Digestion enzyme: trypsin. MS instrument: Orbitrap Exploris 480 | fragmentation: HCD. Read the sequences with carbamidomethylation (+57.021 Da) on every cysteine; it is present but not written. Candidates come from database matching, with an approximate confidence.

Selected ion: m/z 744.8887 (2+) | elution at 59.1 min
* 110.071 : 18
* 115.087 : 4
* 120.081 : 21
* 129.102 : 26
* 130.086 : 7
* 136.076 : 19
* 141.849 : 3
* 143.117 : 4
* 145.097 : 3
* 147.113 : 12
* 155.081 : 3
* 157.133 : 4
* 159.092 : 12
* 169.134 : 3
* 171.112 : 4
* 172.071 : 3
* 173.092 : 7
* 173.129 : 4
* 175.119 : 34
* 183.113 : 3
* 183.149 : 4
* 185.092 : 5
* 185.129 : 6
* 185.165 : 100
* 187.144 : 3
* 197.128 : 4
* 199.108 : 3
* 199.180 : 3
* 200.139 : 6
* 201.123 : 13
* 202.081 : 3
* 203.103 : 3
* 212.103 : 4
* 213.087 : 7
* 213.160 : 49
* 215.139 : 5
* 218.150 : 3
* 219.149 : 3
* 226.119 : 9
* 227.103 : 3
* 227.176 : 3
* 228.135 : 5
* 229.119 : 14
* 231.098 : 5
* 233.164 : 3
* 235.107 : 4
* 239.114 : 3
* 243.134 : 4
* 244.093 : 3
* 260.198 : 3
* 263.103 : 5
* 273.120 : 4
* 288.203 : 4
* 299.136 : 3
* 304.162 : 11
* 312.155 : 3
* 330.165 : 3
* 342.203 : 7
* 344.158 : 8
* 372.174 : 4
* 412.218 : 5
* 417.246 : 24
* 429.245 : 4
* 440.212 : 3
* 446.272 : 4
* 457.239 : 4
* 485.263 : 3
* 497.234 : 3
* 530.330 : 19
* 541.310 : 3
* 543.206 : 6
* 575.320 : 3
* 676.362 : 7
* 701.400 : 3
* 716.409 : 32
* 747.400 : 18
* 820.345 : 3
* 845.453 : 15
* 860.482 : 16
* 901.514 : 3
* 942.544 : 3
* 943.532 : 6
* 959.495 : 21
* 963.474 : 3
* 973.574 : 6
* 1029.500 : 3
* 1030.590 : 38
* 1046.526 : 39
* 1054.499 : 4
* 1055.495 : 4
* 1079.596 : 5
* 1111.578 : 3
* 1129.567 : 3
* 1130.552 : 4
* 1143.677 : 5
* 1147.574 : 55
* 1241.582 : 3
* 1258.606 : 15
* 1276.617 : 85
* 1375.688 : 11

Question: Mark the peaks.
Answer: y1 175.12 | y2 304.16 | y3 417.25 | y4 530.33 | y5 716.41 | y6 845.45 | y7 959.50 | y8 1046.53 | y9 1147.57 | y10 1276.62 | y11 1375.69 | b2 213.16 | b3 342.20 | y8-NH3 1029.50 | y9-H2O 1129.57 | y9-NH3 1130.55 | y10-H2O 1258.61 | b9-NH3 1055.50 | a2 185.17 | int(II-CO) 199.18 | int(VE-CO) 201.12 | int(SN) 202.08 | int(ET-CO) 203.10 | int(ET-H2O) 213.09 | int(IE-CO) 215.14 | int(II) 227.18 | int(VE) 229.12 | int(ET) 231.10 | int(IE) 243.13 | int(NE) 244.09 | int(VET-H2O) 312.16 | int(VET) 330.17 | imm(W) 159.09

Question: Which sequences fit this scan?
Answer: {"IVETSNEWIIER": "secure"}